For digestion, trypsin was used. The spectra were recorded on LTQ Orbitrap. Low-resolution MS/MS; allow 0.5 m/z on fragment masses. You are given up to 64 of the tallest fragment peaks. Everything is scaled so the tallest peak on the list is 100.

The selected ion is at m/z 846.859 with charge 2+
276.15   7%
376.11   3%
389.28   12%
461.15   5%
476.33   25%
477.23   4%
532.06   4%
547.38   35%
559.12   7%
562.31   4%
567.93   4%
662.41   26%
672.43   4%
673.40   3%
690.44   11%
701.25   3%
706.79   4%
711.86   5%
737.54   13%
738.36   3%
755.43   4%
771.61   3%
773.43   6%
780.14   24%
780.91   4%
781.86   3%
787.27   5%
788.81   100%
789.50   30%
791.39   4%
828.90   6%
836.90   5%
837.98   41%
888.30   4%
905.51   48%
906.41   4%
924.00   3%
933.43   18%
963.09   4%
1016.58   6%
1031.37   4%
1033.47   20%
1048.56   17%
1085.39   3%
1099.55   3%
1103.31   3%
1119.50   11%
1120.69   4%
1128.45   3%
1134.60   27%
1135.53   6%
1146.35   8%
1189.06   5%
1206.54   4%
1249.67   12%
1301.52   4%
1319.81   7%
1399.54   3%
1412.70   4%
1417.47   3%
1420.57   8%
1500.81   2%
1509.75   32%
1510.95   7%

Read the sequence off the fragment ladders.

Precursor neutral mass is 1691.703 Da (m/z 846.859, charge state 2+).

y ions, from the C-terminus, starting at water plus a proton (19.018):
y2 276.15: +257.13 = a gap consistent with A + W, or C(+57.02) + P, or E + K/Q, or R + T
y3 389.28: +113.13 = L/I
y4 476.33: +87.05 = S
y5 547.38: +71.05 = A
y6 662.41: +115.03 = D
y7 791.39: +128.98 = E
y8 905.51: +114.12 = N
y9 1033.47: +127.96 = K/Q
y10 1134.60: +101.13 = T
y11 1249.67: +115.07 = D
y12 1412.70: +163.03 = Y
What is left from the last y ion to MH+: 280.01 = residues not identified by this step

b series, read from the N-terminus, starting from a proton (1.007):
b 559.12: +558.11 = residues not identified by this step
b 1031.37: +472.25 = residues not identified by this step
b 1146.35: +114.98 = D
b 1417.47: +271.12 = a gap consistent with D + R
Difference between MH+ less water and the last b ion: 257.23 = a gap consistent with A + W, or C(+57.02) + P, or E + K/Q, or R + T

Sequence with mass gaps: [gap 280.01]YDT(K/Q)NEDASL[gap 257.13]. Leu and Ile weigh the same, so both are written L.

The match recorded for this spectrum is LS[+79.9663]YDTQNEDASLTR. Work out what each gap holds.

280.01 Da is LS[+79.9663], whose residues add up to 280.082.
257.13 Da is TR, whose residues add up to 257.149.
The whole peptide comes to 1691.704 Da, against 1691.703 measured.

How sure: 0.99
Fragment ions: 276.15 y2 | 389.28 y3 | 461.15 b4-H3PO4 | 476.33 y4 | 477.23 y4 M+1 | 547.38 y5 | 559.12 b4 | 562.31 b5-H3PO4 | 567.93 y10²⁺ | 662.41 y6 | 690.44 b6-H3PO4 | 773.43 y7-H2O | 791.39 y7 | 837.98 p-H2O²⁺ | 905.51 y8 | 906.41 y8 M+1 | 933.43 b8-H3PO4 | 1016.58 y9-NH3 | 1031.37 b8 | 1033.47 y9 | 1048.56 b9-H3PO4 | 1119.50 b10-H3PO4 | 1120.69 b10-H3PO4 M+1 | 1128.45 b9-H2O | 1134.60 y10 | 1135.53 y10 M+1 | 1146.35 b9 | 1206.54 b11-H3PO4 | 1249.67 y11 | 1399.54 b12-H2O | 1412.70 y12 | 1417.47 b12 | 1420.57 b13-H3PO4